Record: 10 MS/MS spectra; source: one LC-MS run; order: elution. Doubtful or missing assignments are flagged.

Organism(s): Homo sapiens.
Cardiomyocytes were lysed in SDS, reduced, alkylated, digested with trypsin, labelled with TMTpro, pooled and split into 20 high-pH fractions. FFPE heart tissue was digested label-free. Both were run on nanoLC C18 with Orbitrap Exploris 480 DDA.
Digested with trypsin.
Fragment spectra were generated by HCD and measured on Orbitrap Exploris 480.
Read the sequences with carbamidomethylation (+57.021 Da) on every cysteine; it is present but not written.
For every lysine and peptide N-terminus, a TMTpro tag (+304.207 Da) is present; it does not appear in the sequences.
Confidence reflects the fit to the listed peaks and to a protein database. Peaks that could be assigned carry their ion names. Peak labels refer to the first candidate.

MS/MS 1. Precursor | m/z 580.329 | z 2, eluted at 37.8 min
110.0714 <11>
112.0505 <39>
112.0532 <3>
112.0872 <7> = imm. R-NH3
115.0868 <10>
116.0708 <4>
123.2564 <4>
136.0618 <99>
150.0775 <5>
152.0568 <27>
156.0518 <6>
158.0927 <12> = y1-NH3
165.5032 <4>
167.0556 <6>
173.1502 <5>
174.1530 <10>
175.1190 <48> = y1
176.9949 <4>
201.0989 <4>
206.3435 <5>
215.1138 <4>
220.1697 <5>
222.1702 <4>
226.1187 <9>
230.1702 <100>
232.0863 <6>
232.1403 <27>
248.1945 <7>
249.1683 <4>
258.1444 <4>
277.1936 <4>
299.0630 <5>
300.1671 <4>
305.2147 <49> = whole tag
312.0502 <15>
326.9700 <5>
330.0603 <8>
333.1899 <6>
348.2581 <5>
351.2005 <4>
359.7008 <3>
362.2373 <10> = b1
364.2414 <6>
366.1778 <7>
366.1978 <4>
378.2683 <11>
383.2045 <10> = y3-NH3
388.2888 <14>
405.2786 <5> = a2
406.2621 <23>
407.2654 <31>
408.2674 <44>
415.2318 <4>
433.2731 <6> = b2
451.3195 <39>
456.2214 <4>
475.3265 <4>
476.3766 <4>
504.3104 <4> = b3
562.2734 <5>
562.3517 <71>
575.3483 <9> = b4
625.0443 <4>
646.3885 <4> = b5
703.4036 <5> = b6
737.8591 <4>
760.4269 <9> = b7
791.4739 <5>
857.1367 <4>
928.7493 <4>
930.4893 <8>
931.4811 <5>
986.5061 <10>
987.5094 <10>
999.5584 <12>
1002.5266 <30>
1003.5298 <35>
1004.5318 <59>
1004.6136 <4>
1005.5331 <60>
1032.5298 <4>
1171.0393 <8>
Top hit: GAAAAGGPQR [90%]
Share of listed intensity explained: 15%
Protein match: BTB/POZ domain-containing protein 1 (BTBD1, Q9H0C5)

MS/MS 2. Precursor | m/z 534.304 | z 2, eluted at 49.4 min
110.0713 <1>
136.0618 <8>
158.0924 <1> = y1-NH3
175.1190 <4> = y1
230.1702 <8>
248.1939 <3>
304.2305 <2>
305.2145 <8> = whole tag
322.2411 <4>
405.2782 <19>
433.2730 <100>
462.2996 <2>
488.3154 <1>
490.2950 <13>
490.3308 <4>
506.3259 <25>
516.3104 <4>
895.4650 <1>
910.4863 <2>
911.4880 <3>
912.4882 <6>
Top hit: SSLEATR [60%]

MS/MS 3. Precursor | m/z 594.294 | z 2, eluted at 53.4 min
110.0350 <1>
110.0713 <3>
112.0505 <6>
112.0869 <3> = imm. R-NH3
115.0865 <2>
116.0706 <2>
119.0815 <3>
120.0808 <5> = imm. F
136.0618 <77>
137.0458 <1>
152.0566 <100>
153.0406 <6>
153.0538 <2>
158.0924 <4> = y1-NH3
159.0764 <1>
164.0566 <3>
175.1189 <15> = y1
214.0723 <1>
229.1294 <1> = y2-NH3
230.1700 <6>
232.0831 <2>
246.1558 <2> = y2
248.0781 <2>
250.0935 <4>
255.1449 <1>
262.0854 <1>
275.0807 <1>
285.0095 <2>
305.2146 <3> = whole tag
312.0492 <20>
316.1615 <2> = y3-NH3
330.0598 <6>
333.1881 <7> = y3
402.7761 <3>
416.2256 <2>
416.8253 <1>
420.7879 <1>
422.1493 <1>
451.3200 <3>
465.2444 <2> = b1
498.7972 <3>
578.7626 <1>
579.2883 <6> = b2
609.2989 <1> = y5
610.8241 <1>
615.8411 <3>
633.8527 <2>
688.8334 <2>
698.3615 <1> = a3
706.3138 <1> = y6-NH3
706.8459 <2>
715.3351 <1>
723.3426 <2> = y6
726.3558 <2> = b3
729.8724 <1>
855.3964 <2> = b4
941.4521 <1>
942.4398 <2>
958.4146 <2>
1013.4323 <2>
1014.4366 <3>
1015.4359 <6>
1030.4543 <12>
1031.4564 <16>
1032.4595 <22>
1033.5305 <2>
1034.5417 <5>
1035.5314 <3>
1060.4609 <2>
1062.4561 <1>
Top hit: CNFESAR [90%]
Share of listed intensity explained: 14%
Protein match: ATPase family gene 2 protein homolog A (AFG2A, Q8NB90)

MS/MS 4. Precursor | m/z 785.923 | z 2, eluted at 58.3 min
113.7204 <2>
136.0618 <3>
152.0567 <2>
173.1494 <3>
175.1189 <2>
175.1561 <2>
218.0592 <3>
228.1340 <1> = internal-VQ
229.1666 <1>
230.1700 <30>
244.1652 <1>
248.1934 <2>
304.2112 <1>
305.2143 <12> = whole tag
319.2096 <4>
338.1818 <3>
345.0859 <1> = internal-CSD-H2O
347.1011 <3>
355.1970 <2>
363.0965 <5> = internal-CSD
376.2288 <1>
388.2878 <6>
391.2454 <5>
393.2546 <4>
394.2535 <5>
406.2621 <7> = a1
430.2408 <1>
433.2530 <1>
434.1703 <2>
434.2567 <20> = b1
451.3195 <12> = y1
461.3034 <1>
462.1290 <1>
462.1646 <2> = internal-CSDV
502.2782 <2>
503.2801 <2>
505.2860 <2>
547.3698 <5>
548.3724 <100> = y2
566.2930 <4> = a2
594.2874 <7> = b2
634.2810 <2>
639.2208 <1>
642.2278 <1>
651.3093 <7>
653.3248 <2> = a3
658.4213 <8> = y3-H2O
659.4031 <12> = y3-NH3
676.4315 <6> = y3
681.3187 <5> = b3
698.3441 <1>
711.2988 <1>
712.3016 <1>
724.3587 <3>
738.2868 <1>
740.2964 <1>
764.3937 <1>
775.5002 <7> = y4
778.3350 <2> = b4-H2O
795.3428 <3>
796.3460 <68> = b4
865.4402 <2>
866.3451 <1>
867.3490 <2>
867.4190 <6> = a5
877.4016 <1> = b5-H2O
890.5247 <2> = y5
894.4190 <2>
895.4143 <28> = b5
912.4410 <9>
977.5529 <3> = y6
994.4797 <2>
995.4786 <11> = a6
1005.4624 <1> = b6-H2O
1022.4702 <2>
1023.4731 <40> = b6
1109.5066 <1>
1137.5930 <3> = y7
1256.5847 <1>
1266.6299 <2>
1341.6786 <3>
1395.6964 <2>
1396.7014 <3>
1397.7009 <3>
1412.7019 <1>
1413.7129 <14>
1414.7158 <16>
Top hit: ECSDVQPK [99%]
Share of listed intensity explained: 66%
Protein match: NADH dehydrogenase [ubiquinone] 1 alpha subcomplex subunit 2 (NDUFA2, O43678)

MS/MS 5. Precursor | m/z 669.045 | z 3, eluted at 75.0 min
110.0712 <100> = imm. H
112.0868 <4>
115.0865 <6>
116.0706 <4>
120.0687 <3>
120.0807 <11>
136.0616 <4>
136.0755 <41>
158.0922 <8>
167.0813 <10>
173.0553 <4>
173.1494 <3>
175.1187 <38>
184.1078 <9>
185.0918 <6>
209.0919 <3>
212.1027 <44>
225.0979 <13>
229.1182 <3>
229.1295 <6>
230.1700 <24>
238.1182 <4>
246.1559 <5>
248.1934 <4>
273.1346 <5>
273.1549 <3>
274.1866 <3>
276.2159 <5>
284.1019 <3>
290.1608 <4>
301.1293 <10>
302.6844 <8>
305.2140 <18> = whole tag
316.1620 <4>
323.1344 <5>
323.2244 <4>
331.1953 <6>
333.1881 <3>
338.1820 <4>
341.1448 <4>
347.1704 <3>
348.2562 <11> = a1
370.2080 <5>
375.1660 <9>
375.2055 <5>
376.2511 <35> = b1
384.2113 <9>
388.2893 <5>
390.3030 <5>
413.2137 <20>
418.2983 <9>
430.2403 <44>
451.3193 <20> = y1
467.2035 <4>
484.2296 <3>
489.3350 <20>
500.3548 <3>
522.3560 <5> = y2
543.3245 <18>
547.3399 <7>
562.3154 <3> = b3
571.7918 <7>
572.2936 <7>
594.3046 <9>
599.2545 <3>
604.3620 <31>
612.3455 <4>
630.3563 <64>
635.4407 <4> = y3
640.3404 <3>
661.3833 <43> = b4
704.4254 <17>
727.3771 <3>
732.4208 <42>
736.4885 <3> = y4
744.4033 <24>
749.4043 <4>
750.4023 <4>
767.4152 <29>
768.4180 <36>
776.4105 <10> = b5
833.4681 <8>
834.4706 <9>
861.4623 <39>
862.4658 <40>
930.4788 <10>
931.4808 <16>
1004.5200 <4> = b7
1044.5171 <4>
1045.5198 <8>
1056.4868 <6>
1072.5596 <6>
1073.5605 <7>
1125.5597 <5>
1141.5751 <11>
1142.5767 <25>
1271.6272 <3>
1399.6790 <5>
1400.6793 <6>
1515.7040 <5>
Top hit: AGEVDVEQHTLAK [99%]
Share of listed intensity explained: 20%
Protein match: G2/mitotic-specific cyclin-B2 (CCNB2, O95067)

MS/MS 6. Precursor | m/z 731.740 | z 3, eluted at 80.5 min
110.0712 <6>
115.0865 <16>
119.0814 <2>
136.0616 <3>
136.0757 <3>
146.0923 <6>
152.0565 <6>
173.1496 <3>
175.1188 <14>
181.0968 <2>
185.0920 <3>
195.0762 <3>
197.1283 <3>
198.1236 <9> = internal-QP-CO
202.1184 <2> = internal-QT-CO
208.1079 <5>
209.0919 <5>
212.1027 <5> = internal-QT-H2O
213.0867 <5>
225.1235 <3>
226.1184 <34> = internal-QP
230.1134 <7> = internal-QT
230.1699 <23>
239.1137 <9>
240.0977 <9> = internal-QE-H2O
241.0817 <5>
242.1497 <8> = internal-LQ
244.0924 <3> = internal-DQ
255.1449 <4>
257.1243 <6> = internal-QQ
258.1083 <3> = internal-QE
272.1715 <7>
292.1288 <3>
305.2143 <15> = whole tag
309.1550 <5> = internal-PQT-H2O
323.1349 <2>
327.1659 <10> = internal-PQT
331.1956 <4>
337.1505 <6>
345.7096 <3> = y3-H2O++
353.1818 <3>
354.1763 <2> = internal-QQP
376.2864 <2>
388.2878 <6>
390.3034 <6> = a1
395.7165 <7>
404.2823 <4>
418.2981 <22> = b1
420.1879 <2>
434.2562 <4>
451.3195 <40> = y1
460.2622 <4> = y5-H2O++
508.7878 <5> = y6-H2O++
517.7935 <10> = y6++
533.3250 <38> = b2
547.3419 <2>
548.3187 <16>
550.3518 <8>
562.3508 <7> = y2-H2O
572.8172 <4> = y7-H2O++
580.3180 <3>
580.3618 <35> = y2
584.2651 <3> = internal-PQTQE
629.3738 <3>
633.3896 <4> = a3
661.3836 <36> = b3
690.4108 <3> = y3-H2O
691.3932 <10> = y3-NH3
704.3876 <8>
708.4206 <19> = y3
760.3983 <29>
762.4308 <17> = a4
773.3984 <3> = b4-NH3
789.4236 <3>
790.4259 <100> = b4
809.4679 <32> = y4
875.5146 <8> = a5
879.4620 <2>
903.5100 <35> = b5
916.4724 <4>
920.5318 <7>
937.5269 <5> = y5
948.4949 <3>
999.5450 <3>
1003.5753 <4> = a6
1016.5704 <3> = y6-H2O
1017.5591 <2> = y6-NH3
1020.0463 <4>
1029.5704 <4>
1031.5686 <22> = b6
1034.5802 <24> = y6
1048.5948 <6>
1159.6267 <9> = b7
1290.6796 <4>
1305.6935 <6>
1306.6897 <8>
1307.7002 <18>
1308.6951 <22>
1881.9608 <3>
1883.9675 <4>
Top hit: LDQELQQPQTQEK [99%]
Share of listed intensity explained: 64%
Protein match: TP53-binding protein 1 (TP53BP1, Q12888)

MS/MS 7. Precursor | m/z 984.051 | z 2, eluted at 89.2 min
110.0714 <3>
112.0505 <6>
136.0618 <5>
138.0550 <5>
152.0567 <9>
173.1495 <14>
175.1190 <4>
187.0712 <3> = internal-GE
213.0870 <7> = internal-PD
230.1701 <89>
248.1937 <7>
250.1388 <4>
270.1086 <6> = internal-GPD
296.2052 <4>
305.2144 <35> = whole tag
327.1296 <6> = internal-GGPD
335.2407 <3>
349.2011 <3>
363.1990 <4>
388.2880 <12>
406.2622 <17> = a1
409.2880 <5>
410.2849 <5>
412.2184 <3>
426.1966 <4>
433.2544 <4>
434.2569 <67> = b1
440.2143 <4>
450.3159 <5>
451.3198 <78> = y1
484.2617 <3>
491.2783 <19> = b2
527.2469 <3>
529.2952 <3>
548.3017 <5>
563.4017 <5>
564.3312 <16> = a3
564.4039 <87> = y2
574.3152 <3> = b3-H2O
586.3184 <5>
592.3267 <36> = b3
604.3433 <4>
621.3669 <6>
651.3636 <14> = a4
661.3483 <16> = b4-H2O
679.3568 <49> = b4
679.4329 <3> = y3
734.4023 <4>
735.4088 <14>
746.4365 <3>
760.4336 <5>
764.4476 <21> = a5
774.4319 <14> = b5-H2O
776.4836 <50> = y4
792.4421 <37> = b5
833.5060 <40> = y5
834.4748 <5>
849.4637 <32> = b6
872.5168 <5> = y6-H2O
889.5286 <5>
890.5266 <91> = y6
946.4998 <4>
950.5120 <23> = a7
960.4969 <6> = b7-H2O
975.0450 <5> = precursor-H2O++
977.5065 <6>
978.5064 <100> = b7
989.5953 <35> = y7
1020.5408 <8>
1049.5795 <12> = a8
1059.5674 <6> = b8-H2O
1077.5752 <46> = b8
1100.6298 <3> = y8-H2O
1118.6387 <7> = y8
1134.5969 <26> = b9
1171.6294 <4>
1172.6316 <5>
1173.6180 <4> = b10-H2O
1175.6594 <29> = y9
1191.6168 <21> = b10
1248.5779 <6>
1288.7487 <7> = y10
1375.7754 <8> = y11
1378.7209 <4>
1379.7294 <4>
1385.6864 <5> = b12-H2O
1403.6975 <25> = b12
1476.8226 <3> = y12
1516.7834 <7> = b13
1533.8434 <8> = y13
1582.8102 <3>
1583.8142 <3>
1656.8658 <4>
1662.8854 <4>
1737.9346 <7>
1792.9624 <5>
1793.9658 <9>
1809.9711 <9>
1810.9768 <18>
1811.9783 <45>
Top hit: EGTSLGEVGGPDLK [99%]
Share of listed intensity explained: 73%
Protein match: Nidogen-2 (NID2, Q14112)

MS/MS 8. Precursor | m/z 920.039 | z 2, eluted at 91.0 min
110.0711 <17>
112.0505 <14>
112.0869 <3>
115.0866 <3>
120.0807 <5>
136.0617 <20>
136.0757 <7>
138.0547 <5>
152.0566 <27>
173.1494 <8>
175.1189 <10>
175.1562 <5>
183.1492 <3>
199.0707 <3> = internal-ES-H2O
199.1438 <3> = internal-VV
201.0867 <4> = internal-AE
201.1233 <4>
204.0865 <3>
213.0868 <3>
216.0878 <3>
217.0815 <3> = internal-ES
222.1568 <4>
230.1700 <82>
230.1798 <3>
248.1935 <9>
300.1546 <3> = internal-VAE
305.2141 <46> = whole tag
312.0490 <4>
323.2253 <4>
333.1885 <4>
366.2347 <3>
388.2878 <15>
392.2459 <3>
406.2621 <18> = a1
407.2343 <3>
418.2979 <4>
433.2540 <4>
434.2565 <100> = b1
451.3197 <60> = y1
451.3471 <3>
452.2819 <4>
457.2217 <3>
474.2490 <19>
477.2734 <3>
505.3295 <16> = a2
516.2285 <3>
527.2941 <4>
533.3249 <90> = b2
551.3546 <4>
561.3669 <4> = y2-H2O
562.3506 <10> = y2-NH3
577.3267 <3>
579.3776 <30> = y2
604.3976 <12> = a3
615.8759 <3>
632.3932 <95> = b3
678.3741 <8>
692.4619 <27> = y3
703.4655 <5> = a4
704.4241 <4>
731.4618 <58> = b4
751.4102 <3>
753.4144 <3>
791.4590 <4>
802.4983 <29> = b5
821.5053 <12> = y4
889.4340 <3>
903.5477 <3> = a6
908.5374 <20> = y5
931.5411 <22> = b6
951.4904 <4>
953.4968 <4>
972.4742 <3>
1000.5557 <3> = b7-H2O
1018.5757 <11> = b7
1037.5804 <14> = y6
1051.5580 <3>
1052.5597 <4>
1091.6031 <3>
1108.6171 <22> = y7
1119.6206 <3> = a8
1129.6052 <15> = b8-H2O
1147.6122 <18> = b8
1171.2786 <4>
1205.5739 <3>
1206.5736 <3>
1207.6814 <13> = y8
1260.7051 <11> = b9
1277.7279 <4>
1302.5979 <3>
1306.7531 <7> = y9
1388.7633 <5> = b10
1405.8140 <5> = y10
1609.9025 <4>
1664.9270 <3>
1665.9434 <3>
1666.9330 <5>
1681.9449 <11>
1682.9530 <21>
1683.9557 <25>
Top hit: EVVVAESELQK [99%]
Share of listed intensity explained: 64%
Protein match: Protein DPCD (DPCD, Q9BVM2)

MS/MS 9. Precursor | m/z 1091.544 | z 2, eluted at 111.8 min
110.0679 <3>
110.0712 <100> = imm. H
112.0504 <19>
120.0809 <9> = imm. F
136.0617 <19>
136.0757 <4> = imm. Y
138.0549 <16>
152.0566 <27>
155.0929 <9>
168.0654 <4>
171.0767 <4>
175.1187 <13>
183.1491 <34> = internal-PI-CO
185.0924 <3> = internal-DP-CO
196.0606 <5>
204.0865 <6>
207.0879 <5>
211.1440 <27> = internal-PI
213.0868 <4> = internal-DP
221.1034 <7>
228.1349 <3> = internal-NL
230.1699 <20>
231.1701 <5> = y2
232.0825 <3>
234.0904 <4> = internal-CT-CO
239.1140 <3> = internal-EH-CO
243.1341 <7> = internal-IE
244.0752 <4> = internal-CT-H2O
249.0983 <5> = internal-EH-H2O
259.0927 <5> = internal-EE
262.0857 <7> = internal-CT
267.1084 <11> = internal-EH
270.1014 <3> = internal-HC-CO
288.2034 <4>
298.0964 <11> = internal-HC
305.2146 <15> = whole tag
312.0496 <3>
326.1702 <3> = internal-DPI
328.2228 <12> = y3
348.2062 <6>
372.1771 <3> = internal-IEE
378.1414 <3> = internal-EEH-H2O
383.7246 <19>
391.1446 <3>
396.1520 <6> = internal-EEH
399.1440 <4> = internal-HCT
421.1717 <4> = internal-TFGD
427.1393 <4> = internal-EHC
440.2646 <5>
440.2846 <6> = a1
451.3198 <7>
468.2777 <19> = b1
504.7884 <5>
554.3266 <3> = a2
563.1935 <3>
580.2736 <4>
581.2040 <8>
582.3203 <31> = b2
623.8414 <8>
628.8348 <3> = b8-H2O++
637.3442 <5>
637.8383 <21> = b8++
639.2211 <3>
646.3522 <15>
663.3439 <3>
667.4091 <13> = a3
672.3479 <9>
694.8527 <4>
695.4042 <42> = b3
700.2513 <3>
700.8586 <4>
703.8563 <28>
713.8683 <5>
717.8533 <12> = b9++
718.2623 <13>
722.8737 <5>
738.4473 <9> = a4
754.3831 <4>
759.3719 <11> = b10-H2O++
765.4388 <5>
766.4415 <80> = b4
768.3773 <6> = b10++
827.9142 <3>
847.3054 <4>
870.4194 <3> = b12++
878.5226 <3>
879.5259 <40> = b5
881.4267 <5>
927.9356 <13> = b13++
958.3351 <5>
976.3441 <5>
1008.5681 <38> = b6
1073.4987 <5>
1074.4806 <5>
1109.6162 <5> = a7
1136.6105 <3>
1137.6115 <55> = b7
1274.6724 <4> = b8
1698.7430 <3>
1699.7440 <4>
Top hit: YNLAIEEHCTFGDPIV [99%]
Share of listed intensity explained: 65%
Protein match: Cathepsin Z (CTSZ, Q9UBR2)

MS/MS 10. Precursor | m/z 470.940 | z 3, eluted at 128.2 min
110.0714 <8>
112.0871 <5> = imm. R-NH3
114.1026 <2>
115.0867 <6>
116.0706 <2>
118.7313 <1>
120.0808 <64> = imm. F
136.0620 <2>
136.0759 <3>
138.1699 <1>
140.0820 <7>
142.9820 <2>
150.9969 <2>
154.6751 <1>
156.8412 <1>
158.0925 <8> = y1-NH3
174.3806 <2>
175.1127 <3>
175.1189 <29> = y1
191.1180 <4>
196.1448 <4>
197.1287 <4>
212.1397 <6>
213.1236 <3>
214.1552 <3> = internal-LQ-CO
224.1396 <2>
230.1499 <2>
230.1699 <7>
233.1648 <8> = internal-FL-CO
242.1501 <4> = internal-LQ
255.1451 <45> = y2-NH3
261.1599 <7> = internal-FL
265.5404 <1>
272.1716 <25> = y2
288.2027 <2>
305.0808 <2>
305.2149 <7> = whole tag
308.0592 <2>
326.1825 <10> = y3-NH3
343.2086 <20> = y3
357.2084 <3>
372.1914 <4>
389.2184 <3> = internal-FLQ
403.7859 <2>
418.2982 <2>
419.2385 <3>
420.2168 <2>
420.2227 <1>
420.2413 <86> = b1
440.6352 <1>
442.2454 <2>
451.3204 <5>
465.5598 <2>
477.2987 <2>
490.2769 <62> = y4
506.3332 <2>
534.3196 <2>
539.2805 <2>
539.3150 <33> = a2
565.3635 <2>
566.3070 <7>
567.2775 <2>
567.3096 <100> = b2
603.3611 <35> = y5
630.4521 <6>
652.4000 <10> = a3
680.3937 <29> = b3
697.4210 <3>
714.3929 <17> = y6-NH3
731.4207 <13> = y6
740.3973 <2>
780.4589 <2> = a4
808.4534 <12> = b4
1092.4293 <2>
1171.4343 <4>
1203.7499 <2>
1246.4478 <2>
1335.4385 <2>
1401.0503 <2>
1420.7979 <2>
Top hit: DFLQLFAPR [99%]
Share of listed intensity explained: 81%
Protein match: Transforming growth factor beta-1-induced transcript 1 protein (TGFB1I1, O43294)